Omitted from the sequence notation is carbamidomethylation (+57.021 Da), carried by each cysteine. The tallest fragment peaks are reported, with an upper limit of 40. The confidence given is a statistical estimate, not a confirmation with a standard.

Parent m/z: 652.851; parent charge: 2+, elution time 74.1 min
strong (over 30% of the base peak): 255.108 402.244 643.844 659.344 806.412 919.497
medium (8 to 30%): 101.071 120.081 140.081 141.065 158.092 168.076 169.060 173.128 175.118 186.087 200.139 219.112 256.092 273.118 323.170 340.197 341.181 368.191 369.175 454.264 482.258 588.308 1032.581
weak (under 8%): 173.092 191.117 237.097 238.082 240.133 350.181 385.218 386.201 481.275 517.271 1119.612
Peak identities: 101.071 (a1) | 120.081 (immonium F) | 158.092 (a2) | 168.076 (b2-H2O) | 169.060 (b2-NH3) | 175.118 (y1) | 186.087 (b2) | 191.117 (int. FA-CO) | 219.112 (int. FA) | 255.108 (b3-H2O) | 256.092 (b3-NH3) | 273.118 (b3) | 368.191 (b4-H2O) | 369.175 (b4-NH3) | 385.218 (y3-NH3) | 386.201 (b4) | 402.244 (y3) | 481.275 (b5-H2O) | 482.258 (b5-NH3) | 517.271 (y4) | 588.308 (y5) | 643.844 (precursor-H2O^2+) | 659.344 (y6) | 806.412 (y7) | 919.497 (y8) | 1032.581 (y9) | 1119.612 (y10)
Likeliest peptide: QGSLIFAADNLR [0.99]
Modified residues: none
Elemental formula: C57H93N17O18
Calculated mass: 1303.6884 Da
Matched intensity: 81%
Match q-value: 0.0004
Protein's organism: Brugia malayi
Observed mass: 1303.687 Da

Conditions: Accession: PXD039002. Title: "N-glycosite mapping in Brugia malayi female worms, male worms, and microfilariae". Species: Brugia malayi. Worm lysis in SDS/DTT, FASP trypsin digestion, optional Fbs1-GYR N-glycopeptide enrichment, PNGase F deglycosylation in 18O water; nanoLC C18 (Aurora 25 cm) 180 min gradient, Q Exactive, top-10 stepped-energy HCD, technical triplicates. Sample details: material: microfilariae; time: microfilariae; treatment: PNGase F deglycosylation in 18O water; extract: total tryptic peptides (no enrichment). Enzymatic digestion was performed using trypsin. MS2 spectra: HCD, acquired on Q Exactive.